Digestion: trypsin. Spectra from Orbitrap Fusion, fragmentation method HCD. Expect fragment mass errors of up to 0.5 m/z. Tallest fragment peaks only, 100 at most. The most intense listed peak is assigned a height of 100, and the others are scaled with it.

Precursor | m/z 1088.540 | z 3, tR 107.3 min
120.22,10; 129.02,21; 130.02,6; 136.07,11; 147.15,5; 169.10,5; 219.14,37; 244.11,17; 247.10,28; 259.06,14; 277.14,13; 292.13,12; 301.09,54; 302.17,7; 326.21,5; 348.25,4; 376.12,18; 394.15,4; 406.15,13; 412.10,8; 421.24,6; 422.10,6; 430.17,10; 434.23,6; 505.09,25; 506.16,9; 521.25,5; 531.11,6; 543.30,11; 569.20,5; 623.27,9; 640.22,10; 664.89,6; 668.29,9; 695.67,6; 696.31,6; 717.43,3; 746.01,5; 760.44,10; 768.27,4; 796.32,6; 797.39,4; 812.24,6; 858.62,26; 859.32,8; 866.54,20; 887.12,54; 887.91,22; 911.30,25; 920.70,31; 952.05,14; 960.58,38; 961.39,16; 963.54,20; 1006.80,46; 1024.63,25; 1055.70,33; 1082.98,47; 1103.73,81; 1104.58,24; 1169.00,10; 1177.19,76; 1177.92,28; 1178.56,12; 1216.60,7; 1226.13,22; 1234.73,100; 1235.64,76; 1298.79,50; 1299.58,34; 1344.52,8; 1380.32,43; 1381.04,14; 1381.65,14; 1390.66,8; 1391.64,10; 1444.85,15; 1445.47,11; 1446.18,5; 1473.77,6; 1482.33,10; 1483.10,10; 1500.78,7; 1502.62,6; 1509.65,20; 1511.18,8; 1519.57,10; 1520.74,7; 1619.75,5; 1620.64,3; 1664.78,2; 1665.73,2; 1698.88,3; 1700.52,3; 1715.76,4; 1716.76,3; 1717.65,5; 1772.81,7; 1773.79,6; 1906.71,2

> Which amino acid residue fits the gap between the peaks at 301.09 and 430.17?
Gap 129.08: glutamate (E), residue mass 129.04.

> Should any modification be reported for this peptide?
No, nothing to report.

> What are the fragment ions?
y1 147.15
y2 244.11
y3 301.09
y4 430.17
y5 543.30
y12 1390.66
y13 1519.57
y13^2 760.44
y15 1715.76
y15^2 858.62
y16 1772.81
y16^2 887.12
y17^2 960.58
y18^2 1024.63
y20^2 1103.73
y21^2 1177.19
y22^2 1234.73
y23^2 1298.79
y24^2 1380.32
y24^3 920.70
y25^2 1444.85
y25^3 963.54
y26^2 1509.65
y26^3 1006.80
y27^3 1055.70
b2 247.10
b3 376.12
b4 505.09
b5 668.29
b6 796.32
b7 911.30
b10 1216.60
b11 1344.52
b25^2 1482.33
y1-18 129.02
y4-18 412.10
y15-17 1698.88
a2 219.14
a3 348.25
a5 640.22
a6 768.27
imm(F) 120.22
imm(Y) 136.07
b4+i 506.16
y13+i 1520.74
y15+i 1716.76
y16+i 1773.79

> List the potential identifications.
{"VFEEYKDFGTQFGPVECLNTRLFLEGPK": "99%"}

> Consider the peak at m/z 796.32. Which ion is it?
The peak at m/z 796.32 is assigned to b6, which represents the first 6 residues (VFEEYK), charge 1+.

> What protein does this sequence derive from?
Pyruvate carboxylase (pc.L, A0A974D4L2), residues 1015 to 1042.